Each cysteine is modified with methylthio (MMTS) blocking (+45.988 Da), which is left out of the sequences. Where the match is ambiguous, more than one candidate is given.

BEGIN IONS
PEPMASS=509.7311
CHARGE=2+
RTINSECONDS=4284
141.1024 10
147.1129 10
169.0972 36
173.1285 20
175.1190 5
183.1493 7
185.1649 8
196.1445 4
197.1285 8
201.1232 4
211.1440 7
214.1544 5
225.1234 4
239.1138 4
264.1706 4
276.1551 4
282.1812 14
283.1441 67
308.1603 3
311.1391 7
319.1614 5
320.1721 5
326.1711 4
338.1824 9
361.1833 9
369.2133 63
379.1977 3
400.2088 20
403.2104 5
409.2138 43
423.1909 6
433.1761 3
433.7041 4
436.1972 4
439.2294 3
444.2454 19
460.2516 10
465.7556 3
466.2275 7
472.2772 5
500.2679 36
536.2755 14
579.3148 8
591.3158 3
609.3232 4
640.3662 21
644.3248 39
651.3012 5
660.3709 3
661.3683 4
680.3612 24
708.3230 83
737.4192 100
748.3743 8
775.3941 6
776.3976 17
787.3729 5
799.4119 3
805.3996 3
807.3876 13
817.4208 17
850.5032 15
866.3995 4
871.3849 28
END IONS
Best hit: FYGDLM[+15.9949]EK
How sure: 99%
Competing matches: none in contention
Elemental formula: C46H67N9O15S
Theoretical neutral mass: 1017.4477 Da
Matched intensity: 31%
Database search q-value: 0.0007
Protein match: Probable ATP-dependent RNA helicase DDX23 (Ddx23, D3Z0M9)
Protein positions: 318-325
Organism: Mus musculus
Neutral mass: 1017.448 Da
Order not fixed by the main ion series: none
Fragment matches: y6 = 708.3230 | a2 = 283.1441 | y6-CH4SO = 644.3248 | y7 = 871.3849 | y4 = 536.2755 | y7-CH4SO = 807.3876 | y1 = 147.1129 | b2 = 311.1391 | y3 = 423.1909 | y4-CH4SO = 472.2772 | y5 = 651.3012 | y7 2+ = 436.1972 | y2 = 276.1551 | internal-GDLM[+15.9949] = 433.1761
Probable co-eluting peptide: SLHTLFGDK (2+), giving b2 = 201.1232 | y3 = 319.1614 | b3 = 338.1824 | b4 = 439.2294 | y4 = 466.2275 | y5 = 579.3148 | y6 = 680.3612 | y7 = 817.4208

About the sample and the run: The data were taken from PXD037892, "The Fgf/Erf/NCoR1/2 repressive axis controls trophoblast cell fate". Organism: Mus musculus. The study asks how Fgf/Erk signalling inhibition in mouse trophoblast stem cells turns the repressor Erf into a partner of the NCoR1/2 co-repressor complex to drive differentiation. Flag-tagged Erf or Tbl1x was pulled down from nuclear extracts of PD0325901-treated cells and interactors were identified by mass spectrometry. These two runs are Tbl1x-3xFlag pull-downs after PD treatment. Sample conditions: strain: TSGFP trophoblast stem cell line; material: trophoblast stem cells; genotype: Tbl1x-3xFlag overexpression; treatment: PD0325901; dose: 3 µM; extract: anti-FLAG co-immunoprecipitation of nuclear extract, on-bead digest; method: Orbitrap Fusion Lumos. Digestion protease: trypsin. Ions fragmented via HCD.